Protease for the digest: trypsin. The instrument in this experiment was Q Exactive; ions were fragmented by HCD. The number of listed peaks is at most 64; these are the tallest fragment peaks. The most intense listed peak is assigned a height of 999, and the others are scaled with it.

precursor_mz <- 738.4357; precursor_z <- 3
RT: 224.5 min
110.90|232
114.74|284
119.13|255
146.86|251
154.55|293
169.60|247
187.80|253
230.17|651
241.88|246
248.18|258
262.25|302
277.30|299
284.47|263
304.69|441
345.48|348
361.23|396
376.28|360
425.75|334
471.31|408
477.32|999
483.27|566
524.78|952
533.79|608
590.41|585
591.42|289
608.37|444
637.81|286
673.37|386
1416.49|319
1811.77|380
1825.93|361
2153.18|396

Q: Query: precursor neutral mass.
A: It is 2212.285 Da, since (m/z − 1.00728) × 3 gives that value.

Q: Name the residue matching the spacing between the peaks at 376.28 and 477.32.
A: A gap of 101.04 fits threonine (T), residue mass 101.05.

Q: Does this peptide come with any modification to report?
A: Yes. The peptide carries the following: a TMT 6/10/11-plex tag on the N-terminus and a TMT 6/10/11-plex tag on K15.

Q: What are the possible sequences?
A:
* (tmt)-LQHLEDTLTTELITK(tmt) [0.99]

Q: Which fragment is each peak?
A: {"y(2)": 477.32, "b(7)-H2O 2+": 524.78, "tag ion": 230.17, "b(7) 2+": 533.79, "y(3)": 590.41, "b(6) 2+": 483.27, "b(3)": 608.37, "b(3) 2+": 304.69, "b(2)": 471.31, "b(4) 2+": 361.23, "y(1)": 376.28, "b(5) 2+": 425.75}

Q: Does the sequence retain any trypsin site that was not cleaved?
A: None.

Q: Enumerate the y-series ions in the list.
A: y1, y2 and y3.

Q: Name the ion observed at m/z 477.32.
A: The peak at m/z 477.32 belongs to y(2), i.e. the last 2 residues (TK), charge 1+.